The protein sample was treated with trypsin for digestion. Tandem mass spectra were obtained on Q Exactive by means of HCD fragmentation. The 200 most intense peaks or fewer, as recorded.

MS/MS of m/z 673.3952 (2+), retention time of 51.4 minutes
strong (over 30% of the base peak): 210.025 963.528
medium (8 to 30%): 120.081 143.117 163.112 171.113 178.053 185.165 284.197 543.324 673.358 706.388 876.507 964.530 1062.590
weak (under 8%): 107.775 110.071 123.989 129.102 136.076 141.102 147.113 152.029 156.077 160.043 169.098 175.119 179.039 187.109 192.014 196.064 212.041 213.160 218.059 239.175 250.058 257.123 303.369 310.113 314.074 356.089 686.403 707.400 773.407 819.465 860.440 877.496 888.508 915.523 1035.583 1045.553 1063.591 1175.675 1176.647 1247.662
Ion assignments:
- 963.53: y9
- 171.11: b2
- 284.20: b3
- 1062.59: y10
- 964.53: y9+i
- 876.51: y8
- 543.32: y5
- 706.39: y6
- 143.12: a2
- 1063.59: y10+i
- 175.12: y1
- 819.47: y7
- 1175.68: y11
- 1045.55: y10-NH3
- 136.08: immonium Y
Assignment: AVLVSGLYPSIAR
How sure: 0.99
Mods: none
Elemental formula: C62H104N16O17
Theoretical neutral mass: 1344.7765 Da
Matched intensity: 39%
Bond coverage: 8 of 12
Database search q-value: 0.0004
Measured neutral mass: 1344.776 Da